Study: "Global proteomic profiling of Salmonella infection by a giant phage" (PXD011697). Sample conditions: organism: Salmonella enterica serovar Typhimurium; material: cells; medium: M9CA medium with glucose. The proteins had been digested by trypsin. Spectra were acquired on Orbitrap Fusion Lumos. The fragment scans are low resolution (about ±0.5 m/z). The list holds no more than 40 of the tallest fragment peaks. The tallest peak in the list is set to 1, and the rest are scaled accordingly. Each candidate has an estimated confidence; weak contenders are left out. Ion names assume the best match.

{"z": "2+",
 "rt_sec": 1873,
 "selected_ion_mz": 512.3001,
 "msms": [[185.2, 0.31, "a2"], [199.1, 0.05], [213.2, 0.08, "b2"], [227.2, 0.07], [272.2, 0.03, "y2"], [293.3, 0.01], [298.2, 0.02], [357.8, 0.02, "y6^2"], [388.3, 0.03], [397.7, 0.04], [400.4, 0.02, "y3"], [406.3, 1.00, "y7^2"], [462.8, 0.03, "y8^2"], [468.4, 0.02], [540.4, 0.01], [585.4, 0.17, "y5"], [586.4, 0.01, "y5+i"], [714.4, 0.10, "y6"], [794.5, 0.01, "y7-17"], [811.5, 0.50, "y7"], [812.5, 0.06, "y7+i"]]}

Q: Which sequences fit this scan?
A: VIPEANKPR
Confidence in the match: secure, 99%

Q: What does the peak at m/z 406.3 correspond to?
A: Identity of m/z 406.3: y7^2 - the last 7 residues (PEANKPR), charge 2+.

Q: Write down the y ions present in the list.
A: y2, y3, y5, y6, y7 and y8.

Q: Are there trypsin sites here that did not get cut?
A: No missed sites.